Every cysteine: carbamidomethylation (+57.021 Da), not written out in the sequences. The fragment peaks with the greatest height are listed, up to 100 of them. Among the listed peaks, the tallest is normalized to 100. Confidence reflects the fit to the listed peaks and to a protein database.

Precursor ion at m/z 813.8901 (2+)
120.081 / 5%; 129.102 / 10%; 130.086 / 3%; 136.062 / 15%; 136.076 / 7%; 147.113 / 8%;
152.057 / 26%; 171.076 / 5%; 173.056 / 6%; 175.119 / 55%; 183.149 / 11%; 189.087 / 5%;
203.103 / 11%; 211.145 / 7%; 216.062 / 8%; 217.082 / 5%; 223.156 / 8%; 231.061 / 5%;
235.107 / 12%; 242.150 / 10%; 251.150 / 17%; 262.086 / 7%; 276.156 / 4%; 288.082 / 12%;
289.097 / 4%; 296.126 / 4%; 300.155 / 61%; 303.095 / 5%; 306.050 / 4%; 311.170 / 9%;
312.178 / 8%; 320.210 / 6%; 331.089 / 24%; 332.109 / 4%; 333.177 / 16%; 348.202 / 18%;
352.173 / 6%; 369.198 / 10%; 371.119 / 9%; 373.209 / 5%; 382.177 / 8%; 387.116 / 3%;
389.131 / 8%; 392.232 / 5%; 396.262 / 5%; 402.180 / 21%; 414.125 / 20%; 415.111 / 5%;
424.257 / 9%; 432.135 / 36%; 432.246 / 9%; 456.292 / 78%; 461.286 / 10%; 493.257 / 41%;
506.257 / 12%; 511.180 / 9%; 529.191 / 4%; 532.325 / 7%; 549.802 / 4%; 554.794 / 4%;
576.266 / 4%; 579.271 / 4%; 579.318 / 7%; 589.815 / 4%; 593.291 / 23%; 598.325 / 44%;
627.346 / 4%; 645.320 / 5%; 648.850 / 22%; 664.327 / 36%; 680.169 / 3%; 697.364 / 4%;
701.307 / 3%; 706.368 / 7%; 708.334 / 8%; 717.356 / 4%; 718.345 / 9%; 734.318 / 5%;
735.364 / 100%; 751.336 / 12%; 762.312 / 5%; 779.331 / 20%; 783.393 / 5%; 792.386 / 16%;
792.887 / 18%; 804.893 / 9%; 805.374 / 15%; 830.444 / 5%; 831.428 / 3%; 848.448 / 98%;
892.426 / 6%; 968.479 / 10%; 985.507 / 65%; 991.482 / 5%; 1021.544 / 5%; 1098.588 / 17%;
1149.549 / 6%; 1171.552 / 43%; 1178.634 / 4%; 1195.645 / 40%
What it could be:
  [Carbamyl]-GDDTPLHLAASHGHR [0.99]
Mods: carbamylation on the N-terminus | Molecular formula: C67H103N25O23 | Monoisotopic mass: 1625.7659 Da | Cleavages seen: 13 of 14 | Measured neutral mass: 1625.766 Da | Residues the ladder does not order: G1-D2
Interpreted peaks:
y1: 175.119
y2: 312.178
y3: 369.198
y4: 506.257
y5: 593.291
y6: 664.327
y7: 735.364
y8: 848.448
y9: 985.507
y9(2+): 493.257
y10: 1098.588
y10(2+): 549.802
y11: 1195.645
y11(2+): 598.325
y12(2+): 648.850
y13(2+): 706.368
b2: 216.062
b3: 331.089
b4: 432.135
b5: 529.191
b7: 779.331
y3-17: 352.173
y5-17: 576.266
y7-18: 717.356
y8-18: 830.444
y8-17: 831.428
y9-17: 968.479
y11-17(2+): 589.815
y13-18(2+): 697.364
b4-18: 414.125
b5-18: 511.180
a3: 303.095
a7: 751.336
precursor-17(2+): 805.374
internal PL-28: 183.149
internal DT-28: 189.087
internal PL: 211.145
internal DT: 217.082
internal LH-28: 223.156
internal DD: 231.061
internal LH: 251.150
internal DDT: 332.109
internal PLH: 348.202
internal PLHL: 461.286
internal PLHLA: 532.325

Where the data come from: Sample species: Homo sapiens. Digestion of the proteins employed trypsin. Fragmentation | HCD.